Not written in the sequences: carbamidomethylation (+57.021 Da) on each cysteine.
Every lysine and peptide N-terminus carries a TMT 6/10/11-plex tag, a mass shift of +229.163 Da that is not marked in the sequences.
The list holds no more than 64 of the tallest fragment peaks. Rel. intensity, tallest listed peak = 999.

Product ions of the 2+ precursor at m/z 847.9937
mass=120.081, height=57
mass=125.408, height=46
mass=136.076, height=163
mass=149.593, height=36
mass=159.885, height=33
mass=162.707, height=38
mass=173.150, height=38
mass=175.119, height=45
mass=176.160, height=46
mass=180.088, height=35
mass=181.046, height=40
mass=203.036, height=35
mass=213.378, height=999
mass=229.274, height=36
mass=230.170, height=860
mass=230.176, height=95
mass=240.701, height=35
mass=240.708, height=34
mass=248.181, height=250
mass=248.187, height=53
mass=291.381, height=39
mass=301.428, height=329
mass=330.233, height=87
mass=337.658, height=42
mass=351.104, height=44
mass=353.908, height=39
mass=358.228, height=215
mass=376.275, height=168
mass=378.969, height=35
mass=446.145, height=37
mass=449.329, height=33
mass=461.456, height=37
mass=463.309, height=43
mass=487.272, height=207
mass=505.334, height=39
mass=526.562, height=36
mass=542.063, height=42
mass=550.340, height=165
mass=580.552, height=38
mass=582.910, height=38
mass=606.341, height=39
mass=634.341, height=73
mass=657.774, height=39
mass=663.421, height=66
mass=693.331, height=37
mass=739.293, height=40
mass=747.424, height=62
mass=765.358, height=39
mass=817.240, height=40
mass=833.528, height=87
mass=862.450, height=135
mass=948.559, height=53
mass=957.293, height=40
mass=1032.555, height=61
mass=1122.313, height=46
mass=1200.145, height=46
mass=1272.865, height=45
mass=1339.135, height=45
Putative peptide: QEFIDGILSSK
Est. probability: 99%
Mass error: +4.3 ppm
Intensity explained: 42%
Bonds covered: 9 of 10
Source protein: Dystonin (Dst, Q91ZU6)
Species: Mus musculus
Order not fixed by the main ion series: G6-I7
Annotated peaks:
y1 376.275
y2 463.309
y3 550.340
y4 663.421
y6 833.528
y7 948.559
b1 358.228
b2 487.272
b3 634.341
b4 747.424
b5 862.450
b7 1032.555
a1 330.233
a3 606.341
Imm-F 120.081
whole tag 230.170

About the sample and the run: organism=Mus musculus. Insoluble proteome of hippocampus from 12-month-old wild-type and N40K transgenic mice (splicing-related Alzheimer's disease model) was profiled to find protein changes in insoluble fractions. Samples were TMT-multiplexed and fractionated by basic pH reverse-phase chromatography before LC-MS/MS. Sample conditions: run type: fraction series; material: hippocampus; time: 12 months of age; extract: RIPA-insoluble fraction (8 M urea, 2% SDS); tmt mix: wild type and N40K transgenic; fraction: 25. Protein cleavage by trypsin. These are HCD spectra acquired on Q Exactive HF.